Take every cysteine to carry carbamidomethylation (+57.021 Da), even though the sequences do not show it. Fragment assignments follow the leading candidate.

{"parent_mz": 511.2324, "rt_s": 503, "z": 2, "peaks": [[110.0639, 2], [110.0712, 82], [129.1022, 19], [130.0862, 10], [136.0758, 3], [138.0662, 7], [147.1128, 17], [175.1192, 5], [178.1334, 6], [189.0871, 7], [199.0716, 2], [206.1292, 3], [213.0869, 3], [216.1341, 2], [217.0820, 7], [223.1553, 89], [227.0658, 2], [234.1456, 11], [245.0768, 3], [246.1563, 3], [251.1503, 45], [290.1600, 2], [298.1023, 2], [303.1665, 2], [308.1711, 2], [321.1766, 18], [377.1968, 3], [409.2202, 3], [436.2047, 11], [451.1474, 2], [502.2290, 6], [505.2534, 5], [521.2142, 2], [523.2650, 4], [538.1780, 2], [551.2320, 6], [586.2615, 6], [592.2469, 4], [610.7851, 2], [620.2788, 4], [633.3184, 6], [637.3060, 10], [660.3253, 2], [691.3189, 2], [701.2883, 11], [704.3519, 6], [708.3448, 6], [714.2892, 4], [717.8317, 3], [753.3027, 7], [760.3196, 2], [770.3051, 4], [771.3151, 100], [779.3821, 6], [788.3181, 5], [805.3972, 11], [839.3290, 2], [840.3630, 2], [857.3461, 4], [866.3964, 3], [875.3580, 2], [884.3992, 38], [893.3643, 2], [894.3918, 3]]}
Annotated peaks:
- y1+, 147.1128
- y2+, 234.1456
- y3+, 321.1766
- y4+, 436.2047
- y5+, 551.2320
- y6+, 714.2892
- y7+, 771.3151
- y8+, 884.3992
- b2+, 251.1503
- b3+, 308.1711
- b5+, 586.2615
- b6+, 701.2883
- b7+, 788.3181
- b8+, 875.3580
- y1-H2O+, 129.1022
- y1-NH3+, 130.0862
- y2-H2O+, 216.1341
- y3-H2O+, 303.1665
- y7-H2O+, 753.3027
- y8-H2O+, 866.3964
- b3-H2O+, 290.1600
- b7-H2O+, 770.3051
- b8-H2O+, 857.3461
- a2+, 223.1553
- parent-H2O++, 502.2290
- GYDD internal, 451.1474
- imm(H), 110.0712
- imm(Y), 136.0758
Best candidate: HIGYDDSSK (prob. 0.99)
Modified residues: none | Elemental formula: C43H64N12O17 | Calculated mass: 1020.4512 Da | Matched intensity: 78% | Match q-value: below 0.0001 | Source protein: S-adenosylmethionine synthase isoform type-2 (Mat2a, Q3THS6) | Protein's organism: Mus musculus | Neutral mass: 1020.450 Da
Looks chimeric with: EDAANNYAR (2+), giving y1+ 175.1192, b2+ 245.0768, y2+ 246.1563, y3+ 409.2202, y4+ 523.2650, y5+ 637.3060, y6+ 708.3448, y7+ 779.3821

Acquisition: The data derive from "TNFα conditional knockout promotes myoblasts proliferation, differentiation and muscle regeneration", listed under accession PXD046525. Sample organism: Mus musculus. The enzyme used for digestion was trypsin. Fragment spectra were generated by HCD and measured on Orbitrap Exploris 480.